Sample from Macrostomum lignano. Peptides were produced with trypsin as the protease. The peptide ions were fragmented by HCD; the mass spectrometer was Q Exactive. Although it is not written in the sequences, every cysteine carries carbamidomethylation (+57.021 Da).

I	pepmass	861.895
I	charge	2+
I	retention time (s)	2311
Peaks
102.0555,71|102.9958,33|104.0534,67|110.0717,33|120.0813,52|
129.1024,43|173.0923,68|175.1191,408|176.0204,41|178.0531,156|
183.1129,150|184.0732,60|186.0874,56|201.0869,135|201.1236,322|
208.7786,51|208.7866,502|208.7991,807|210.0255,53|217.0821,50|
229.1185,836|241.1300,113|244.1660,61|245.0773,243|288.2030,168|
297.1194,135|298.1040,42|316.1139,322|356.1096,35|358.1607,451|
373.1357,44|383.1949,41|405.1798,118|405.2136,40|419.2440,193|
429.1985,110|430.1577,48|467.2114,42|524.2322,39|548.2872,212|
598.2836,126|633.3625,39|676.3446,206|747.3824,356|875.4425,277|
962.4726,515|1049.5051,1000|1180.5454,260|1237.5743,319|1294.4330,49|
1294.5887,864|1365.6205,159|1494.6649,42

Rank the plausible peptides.
LDEAGGMSSQAQEMLR 0.99

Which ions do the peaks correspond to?
175.12 (y1), 288.20 (y2), 419.24 (y3), 548.29 (y4), 676.34 (y5), 747.38 (y6), 875.44 (y7), 962.47 (y8), 1049.51 (y9), 1180.55 (y10), 1237.57 (y11), 1294.59 (y12), 1365.62 (y13), 1494.66 (y14), 229.12 (b2), 358.16 (b3), 429.20 (b4), 201.12 (a2), 173.09 (int EA-CO), 186.09 (int AGG), 201.09 (int EA), 217.08 (int DE-CO), 245.08 (int DE), 298.10 (int DEA-H2O), 316.11 (int DEA), 373.14 (int DEAG), 102.06 (Imm-E), 104.05 (Imm-M)

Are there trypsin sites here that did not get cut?
Missed cleavages: none.

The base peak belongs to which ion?
m/z: 1049.5051 | Ion: y9 | Description: the last 9 residues (SSQAQEMLR), charge 1+

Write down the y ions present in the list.
y1, y2, y3, y4, y5, y6, y7, y8, y9, y10, y11, y12, y13 and y14.

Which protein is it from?
Uncharacterized protein (BOX15_Mlig010720g2, A0A267EM05), residues 93 to 108 (other genes whose proteins hold it: 3).